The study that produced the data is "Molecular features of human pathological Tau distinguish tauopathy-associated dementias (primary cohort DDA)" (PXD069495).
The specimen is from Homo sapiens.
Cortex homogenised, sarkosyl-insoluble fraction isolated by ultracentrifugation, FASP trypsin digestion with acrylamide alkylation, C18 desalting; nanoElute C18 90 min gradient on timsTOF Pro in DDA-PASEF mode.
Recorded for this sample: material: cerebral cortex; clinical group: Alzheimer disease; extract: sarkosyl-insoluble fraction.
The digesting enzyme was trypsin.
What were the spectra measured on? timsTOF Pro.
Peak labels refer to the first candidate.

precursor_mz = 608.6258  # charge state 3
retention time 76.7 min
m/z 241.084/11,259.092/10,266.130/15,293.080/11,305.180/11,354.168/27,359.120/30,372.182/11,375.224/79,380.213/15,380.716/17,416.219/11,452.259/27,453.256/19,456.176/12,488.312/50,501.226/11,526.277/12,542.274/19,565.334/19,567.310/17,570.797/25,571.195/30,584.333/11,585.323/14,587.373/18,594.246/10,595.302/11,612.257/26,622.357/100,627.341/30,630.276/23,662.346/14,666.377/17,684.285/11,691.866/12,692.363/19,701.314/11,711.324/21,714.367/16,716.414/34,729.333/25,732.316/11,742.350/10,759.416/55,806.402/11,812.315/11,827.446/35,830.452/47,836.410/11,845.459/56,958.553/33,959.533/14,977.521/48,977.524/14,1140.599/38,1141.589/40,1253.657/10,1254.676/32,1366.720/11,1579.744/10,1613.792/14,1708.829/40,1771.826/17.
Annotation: 305.180 is y3; 359.120 is int(DNE); 380.213 is y7++; 452.259 is y4; 456.176 is int(PDNE); 565.334 is y5; 570.797 is y10++; 571.195 is b5; 622.357 is y6; 627.341 is y11++; 630.276 is b11++; 684.285 is b6; 691.866 is y12++; 692.363 is y12++ isotope; 732.316 is int(PDNELY); 759.416 is y7; 806.402 is y14++; 830.452 is y8; 977.521 is y9; 1140.599 is y10; 1253.657 is y11; 1708.829 is y15
Putative IDs:
1) DPDNELYFAHGLFSAK (0.99)
Modified residues: none
Chemical formula: C84H118N20O26
Calculated monoisotopic mass: 1822.8526 Da
Error: +1.6 ppm
Explained intensity: 42%
Bond coverage: 12 of 15
Source protein: PI-PLC X domain-containing protein 3 (PLCXD3, Q63HM9)
Residues: 105-120
Species: Homo sapiens
Order taken from the database: D3-N4, S14-K16